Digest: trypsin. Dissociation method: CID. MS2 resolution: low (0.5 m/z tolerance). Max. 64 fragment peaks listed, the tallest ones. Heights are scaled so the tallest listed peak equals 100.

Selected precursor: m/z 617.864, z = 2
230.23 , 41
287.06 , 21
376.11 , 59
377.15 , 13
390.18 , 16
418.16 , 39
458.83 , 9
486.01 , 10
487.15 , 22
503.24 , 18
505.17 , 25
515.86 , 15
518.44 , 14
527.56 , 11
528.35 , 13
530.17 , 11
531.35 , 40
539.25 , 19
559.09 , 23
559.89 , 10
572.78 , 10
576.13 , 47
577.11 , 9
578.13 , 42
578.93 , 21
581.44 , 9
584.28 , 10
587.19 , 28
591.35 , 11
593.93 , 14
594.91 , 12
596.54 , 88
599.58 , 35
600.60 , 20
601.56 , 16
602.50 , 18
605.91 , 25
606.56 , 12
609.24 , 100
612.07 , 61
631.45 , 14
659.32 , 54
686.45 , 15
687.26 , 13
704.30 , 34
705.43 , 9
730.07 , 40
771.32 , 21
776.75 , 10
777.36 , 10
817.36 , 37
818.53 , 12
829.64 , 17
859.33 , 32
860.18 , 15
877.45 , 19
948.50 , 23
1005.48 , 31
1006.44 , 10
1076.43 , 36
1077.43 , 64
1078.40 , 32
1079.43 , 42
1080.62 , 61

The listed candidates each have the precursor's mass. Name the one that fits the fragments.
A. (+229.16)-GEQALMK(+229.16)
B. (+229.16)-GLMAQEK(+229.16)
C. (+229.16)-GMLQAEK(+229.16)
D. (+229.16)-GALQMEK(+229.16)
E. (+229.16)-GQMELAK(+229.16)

Choose C, (+229.16)-GMLQAEK(+229.16).

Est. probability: 0.99
Ion assignments: 376.11 = y1 | 659.32 = b4 | 576.13 = y3 | 531.35 = b3 | 418.16 = b2 | 817.36 = y5 | 704.30 = y4 | 859.33 = b6 | 505.17 = y2 | 948.50 = y6 | 487.15 = y2-H2O | 287.06 = b1 | 503.24 = a3 | 390.18 = a2 | 860.18 = b6 13C | 377.15 = y1 13C | 818.53 = y5 13C | 577.11 = y3 13C | 705.43 = y4 13C